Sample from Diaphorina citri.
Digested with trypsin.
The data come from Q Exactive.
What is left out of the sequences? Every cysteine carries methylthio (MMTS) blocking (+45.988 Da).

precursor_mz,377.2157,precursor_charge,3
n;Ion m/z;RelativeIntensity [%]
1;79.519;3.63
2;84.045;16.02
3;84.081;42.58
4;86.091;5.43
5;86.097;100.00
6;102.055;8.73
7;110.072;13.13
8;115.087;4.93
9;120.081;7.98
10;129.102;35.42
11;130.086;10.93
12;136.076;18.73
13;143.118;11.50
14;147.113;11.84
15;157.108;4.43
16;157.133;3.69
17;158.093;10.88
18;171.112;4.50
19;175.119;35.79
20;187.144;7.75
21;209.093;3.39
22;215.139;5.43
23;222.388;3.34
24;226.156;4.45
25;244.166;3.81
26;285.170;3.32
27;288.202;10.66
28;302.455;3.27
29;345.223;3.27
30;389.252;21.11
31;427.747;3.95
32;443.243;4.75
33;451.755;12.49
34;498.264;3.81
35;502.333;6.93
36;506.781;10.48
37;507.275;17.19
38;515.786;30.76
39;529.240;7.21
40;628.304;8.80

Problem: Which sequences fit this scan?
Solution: VQREDITIR
Match probability: 0.99

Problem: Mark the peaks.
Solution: 175.119: y_1, 288.202: y_2, 389.252: y_3, 502.333: y_4, 451.755: y_7++, 515.786: y_8++, 628.304: b_5, 157.108: y_1-H2O, 158.093: y_1-NH3, 443.243: y_7-NH3++, 506.781: y_8-H2O++, 507.275: y_8-NH3++, 187.144: int IT-CO, 215.139: int IT, 529.240: int QRED, 84.045: immonium E-H2O, 86.097: immonium L/I, 102.055: immonium E

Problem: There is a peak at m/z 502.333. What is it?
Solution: Ion y_4 is the peak at m/z 502.333: the last 4 residues (ITIR), charge 1+.